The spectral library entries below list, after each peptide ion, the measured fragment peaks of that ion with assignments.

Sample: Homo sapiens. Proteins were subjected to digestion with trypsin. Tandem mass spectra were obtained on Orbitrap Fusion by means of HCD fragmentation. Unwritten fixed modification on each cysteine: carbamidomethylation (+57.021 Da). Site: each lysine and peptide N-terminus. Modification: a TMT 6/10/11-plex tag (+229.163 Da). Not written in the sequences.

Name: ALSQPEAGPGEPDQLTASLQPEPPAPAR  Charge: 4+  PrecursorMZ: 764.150
120.081 : 6
136.075 : 5
155.081 : 13 GP internal
169.096 : 4 PA internal
173.092 : 4 TA internal
173.128 : 9 LS-CO internal
173.149 : 4
175.119 : 12 y1
185.092 : 3 PD-CO internal
199.107 : 24 PE-CO internal
201.123 : 5 LS internal
209.091 : 4 PE-H2O internal
212.102 : 8 GPG internal
213.086 : 10 PD internal
227.102 : 39 PE internal
230.113 : 7
230.170 : 24 tag ion
237.124 : 3
242.117 : 5
242.150 : 5 QL internal
244.092 : 3 DQ internal
248.180 : 9
256.156 : 7 y5++
266.149 : 6 PPA internal
273.211 : 3 a1
284.124 : 18 PGE internal
298.139 : 11 PEA internal
301.206 : 15 b1
304.679 : 33 y6++
306.187 : 6
313.150 : 7 SQP internal
326.182 : 6 y3-NH3
341.144 : 41 PDQ internal
343.206 : 10 y3
355.156 : 5
363.719 : 3
376.274 : 9
412.178 : 4
414.294 : 16 b2
426.232 : 3 LSQP internal
428.240 : 5
452.255 : 4
454.229 : 8 PDQL internal
472.749 : 4 y9-H2O++
473.325 : 3 a3
483.318 : 9 b3-H2O
492.257 : 3
496.204 : 3 PGEPD internal
500.336 : 4
501.324 : 21 b3
511.298 : 16 y5
518.348 : 9
520.240 : 3
537.265 : 8
548.319 : 5
555.276 : 5 PDQLT internal
583.370 : 3
591.326 : 13 y6-NH3
592.342 : 5
601.386 : 15 a4
608.351 : 91 y6
610.366 : 5
611.371 : 14 b4-H2O
624.255 : 4
626.311 : 4 PDQLTA internal
628.375 : 5
629.380 : 100 b4
638.275 : 8
665.391 : 5
693.378 : 3
695.335 : 3
719.372 : 4
720.361 : 3 y7-NH3
726.435 : 3 b5
737.366 : 6
793.390 : 3
794.367 : 4
827.487 : 6 a6
834.445 : 84 y8
855.478 : 22 b6
898.520 : 4 a7
926.513 : 21 b7
928.508 : 3
944.492 : 4 y9-H2O
945.478 : 10 y9-NH3
962.503 : 15 y9
965.522 : 3 b8-H2O
978.434 : 3
983.535 : 27 b8
1075.590 : 5 y10
1162.619 : 10 y11
1233.650 : 8 y12
1238.643 : 3
1266.648 : 16 b11
1334.699 : 11 y13
1370.725 : 4
1371.729 : 5
1372.719 : 5
1447.791 : 4 y14
1788.895 : 4
Conf.: high, 99%